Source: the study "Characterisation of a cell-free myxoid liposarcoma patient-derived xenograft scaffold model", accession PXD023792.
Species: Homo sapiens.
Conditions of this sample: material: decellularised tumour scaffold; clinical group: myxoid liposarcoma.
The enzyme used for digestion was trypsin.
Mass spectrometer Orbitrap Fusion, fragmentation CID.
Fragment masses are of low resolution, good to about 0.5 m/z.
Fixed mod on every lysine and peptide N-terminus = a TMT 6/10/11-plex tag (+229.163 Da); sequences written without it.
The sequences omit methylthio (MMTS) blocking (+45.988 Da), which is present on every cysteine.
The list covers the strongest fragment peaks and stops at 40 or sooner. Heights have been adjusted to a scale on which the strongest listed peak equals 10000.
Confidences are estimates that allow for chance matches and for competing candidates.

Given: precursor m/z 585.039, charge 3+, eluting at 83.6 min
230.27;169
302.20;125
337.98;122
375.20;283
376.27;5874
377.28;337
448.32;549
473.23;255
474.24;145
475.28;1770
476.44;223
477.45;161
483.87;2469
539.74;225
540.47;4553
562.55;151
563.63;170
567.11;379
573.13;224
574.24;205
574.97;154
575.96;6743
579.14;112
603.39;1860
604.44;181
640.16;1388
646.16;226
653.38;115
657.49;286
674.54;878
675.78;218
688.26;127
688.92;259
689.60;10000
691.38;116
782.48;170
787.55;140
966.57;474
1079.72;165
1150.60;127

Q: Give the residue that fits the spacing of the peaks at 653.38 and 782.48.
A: Gap: 129.10 | Match: glutamate (E) | Residue mass: 129.04

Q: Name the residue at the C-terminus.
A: Lysine, i.e. K.

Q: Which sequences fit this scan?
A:
#1 VGPAVELALAQVK (0.99)

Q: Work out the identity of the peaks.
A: 376.27 (y1) | 377.28 (y1 M+1) | 448.32 (b7²⁺) | 475.28 (y2) | 476.44 (y2 M+1) | 483.87 (b8²⁺) | 540.47 (b9²⁺) | 575.96 (b10²⁺) | 603.39 (y3) | 604.44 (y3 M+1) | 640.16 (b11²⁺) | 653.38 (b5) | 657.49 (y4-NH3) | 674.54 (y4) | 689.60 (b12²⁺) | 782.48 (b6) | 787.55 (y5) | 966.57 (b8) | 1079.72 (b9)

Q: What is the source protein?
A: Atrial natriuretic peptide receptor 1 (NPR1, P16066), residues 55 to 67.

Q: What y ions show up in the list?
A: y1, y2, y3, y4 and y5.

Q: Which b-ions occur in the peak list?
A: b5, b6, b7, b8, b9, b10, b11 and b12.

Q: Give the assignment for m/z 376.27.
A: m/z 376.27 is due to y1, that is, the last residue (K), charge 1+.